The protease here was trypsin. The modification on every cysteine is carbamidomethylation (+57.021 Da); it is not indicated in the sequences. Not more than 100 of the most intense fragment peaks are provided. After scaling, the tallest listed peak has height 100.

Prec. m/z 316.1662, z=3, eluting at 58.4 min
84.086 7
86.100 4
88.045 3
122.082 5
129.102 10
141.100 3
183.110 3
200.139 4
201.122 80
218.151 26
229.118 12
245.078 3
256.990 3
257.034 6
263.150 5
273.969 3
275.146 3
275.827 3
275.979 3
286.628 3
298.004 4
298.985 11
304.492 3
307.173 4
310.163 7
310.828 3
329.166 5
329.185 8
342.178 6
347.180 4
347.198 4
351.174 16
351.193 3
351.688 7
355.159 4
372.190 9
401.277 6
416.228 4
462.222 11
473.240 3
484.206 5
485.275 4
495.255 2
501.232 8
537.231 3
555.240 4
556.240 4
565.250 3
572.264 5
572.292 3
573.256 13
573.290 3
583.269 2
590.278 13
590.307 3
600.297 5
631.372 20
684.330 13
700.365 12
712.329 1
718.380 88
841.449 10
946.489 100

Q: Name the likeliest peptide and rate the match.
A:
- DIKQDEAK (confidence 99%)

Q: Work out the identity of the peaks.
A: y1-H2O at 129.10 | y2-H2O at 200.14 | a2 at 201.12 | y2 at 218.15 | b2 at 229.12 | internal-DE at 245.08 | parent-H2O+++ at 310.16 | y3-H2O at 329.19 | y3 at 347.20 | y6-NH3++ at 351.17 | internal-KQD at 372.19 | y7++ at 416.23 | y4 at 462.22 | b4 at 485.28 | internal-KQDE at 501.23 | y5-H2O at 572.26 | y5-NH3 at 573.26 | b5-NH3 at 583.27 | y5 at 590.28 | b5 at 600.30 | y6-H2O at 700.37 | b6-NH3 at 712.33 | y6 at 718.38 | parent at 946.49

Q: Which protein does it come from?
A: Large ribosomal subunit protein uL1 (rplA, P56029, Helicobacter pylori), residues 82 to 89.

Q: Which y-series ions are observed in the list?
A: y2, y3, y4, y5, y6 and y7.